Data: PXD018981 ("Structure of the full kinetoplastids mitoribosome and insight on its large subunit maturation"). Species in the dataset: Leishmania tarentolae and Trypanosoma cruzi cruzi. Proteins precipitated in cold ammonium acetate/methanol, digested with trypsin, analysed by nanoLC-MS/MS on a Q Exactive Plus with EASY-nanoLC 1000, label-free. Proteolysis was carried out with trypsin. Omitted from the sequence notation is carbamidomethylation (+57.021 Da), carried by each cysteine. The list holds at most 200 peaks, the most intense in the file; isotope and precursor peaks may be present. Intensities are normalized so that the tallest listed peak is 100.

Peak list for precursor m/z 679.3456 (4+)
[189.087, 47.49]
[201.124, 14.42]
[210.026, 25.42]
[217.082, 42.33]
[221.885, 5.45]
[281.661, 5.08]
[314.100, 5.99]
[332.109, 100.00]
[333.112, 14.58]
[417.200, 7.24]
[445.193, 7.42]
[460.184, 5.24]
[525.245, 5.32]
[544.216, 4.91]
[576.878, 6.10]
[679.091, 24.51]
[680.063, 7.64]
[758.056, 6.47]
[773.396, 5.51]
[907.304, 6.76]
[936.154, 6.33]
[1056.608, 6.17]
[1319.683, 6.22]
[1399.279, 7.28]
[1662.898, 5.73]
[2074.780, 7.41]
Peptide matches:
#1 SEDLPPPSLNAERHDLGLEMQLPR 60%
Labelled peaks:
| m/z | ion |
|---|---|
| 189.087 | a2 |
| 201.124 | internal SL |
| 217.082 | b2 |
| 314.100 | b3-18 |
| 332.109 | b3 |
| 333.112 | b3 M+1 |
| 417.200 | a4 |
| 445.193 | b4 |
| 773.396 | y6 |